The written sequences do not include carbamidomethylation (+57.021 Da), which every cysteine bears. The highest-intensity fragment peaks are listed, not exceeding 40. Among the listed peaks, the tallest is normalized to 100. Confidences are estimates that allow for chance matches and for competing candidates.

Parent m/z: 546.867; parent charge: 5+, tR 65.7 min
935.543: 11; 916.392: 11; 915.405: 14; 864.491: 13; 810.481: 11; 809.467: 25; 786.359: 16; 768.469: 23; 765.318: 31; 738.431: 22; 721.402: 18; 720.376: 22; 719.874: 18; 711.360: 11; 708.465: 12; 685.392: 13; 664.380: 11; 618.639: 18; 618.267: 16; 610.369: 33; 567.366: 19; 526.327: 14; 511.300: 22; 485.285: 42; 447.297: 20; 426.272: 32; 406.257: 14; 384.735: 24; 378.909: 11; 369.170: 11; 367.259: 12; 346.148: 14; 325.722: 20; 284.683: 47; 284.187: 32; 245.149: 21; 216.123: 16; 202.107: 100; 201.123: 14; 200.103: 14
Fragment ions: 511.300 y(4); 610.369 y(5); 721.402 y(6)-NH3; 738.431 y(6); 765.318 b(6); 809.467 y(7)
Proposed sequence: MKDQDFLGAAEKEAEEEAQVNLHK - highly likely
Molecular formula: C116H184N32O42S
Share of listed intensity explained: 18%
Taxon: Ectocarpus siliculosus
Order not shown by the fragments: M1-F6, L7-E17, N21-K24

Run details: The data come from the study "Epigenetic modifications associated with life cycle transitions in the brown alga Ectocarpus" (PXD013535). Taxon: Ectocarpus siliculosus. Conditions of this sample: strain: Ec32; material: histones from isolated nuclei; extract: acid-extracted histones, SDS-PAGE gel band, protease digest. Cleaved with trypsin. Acquisition: HCD on Q Exactive HF-X.